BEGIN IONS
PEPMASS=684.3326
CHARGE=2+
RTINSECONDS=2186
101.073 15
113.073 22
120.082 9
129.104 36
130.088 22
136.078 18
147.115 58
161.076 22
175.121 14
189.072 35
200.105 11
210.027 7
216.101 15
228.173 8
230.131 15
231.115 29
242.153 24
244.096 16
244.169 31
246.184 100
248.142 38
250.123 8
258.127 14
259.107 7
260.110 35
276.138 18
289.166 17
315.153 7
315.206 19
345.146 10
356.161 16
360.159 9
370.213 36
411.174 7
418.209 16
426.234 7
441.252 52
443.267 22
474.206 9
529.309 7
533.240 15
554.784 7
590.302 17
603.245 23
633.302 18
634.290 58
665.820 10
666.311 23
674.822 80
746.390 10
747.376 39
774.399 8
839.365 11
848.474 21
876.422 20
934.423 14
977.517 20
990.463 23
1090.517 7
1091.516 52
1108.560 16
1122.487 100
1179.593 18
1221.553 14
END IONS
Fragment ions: 129.104 -> y1-H2O, 130.088 -> y1-NH3, 136.078 -> immonium Y, 147.115 -> y1, 161.076 -> a2, 189.072 -> b2, 228.173 -> y2-H2O, 246.184 -> y2, 260.110 -> b3, 529.309 -> y5, 554.784 -> y9(2+), 590.302 -> y10(2+), 839.365 -> b7, 848.474 -> y7, 977.517 -> y8, 1108.560 -> y9, 1122.487 -> b10, 1179.593 -> y10, 1221.553 -> b11
Sequence: GMAMEYRPADVK
Probability: 99%
Modifications: none
Formula: C58H94N16O18S2
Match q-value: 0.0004
Protein match: DUF1456 family protein (KIJ07_03415, A0ABS7V2Z9)
Protein's organism: Leuconostoc gelidum
Precursor neutral mass: 1366.651 Da
Order taken from the database: G1-M2, Y6-R7, P8-D10

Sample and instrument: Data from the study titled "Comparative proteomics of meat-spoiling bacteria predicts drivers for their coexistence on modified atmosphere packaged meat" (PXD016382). Sample conditions: material: bacterial cells; medium: meat simulation medium; time: exponential growth phase. Proteins were cut into peptides with trypsin. Precursors were fragmented using HCD; instrument: Q Exactive HF-X.